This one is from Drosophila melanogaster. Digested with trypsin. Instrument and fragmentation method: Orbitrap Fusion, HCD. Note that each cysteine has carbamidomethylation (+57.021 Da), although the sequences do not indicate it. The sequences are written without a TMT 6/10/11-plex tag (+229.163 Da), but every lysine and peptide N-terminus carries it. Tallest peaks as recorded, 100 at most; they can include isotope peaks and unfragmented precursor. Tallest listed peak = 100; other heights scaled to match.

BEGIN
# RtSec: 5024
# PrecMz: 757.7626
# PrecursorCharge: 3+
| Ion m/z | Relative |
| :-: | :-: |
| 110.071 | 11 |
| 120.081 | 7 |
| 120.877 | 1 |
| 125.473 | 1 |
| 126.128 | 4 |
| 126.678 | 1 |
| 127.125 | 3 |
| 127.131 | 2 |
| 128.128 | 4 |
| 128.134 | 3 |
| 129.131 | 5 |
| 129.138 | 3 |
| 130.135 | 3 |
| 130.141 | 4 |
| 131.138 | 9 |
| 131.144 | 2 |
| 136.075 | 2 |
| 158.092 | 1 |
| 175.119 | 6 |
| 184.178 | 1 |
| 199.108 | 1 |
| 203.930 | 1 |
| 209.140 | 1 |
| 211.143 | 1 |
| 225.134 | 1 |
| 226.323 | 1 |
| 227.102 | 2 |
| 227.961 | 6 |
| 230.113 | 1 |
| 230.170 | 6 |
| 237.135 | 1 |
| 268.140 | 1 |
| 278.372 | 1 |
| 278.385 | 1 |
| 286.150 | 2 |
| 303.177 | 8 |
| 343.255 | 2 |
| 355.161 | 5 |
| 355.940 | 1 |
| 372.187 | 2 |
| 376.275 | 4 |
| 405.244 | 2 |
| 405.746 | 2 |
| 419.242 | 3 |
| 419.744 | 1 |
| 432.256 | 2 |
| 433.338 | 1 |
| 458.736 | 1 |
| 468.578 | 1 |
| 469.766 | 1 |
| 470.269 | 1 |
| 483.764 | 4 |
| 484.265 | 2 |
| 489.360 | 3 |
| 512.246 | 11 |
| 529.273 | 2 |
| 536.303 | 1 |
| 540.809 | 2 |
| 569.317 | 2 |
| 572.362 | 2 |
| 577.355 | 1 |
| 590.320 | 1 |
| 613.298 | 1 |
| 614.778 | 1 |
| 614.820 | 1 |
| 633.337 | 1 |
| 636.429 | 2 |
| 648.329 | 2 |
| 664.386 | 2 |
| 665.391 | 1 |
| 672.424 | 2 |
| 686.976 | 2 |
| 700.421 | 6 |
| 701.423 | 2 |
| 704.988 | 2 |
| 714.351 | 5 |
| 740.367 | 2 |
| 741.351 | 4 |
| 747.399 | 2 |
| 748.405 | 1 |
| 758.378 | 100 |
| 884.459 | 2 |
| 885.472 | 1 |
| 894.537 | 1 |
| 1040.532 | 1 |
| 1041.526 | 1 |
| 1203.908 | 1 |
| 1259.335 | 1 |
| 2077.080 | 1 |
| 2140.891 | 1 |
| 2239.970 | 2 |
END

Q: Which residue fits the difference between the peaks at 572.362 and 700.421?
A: The step is 128.059; glutamine (Q) has residue mass 128.059 and matches it.

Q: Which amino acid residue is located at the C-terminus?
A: Lysine [K].

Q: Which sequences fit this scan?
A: LTQQHELGEIEQFLK
Conf.: 99%
Alternatives: n/a

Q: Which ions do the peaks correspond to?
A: 376.275: y1, 489.360: y2, 636.429: y3, 343.255: b1, 572.362: b3, 700.421: b4, 419.242: b5++, 483.764: b6++, 633.337: b9++, 672.424: a4, 110.071: immonium H, 120.081: immonium F, 230.170: whole tag, 126.128: reporter, 127.125: reporter, 127.131: reporter, 128.128: reporter, 128.134: reporter, 129.131: reporter, 129.138: reporter, 130.135: reporter, 130.141: reporter, 131.138: reporter, 131.144: reporter, 419.744: b5++ isotope, 484.265: b6++ isotope, 701.423: b4 isotope

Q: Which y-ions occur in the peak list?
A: y1, y2 and y3.

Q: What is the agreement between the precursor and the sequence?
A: The theoretical m/z is 757.7632, which gives an error of -0.7 ppm.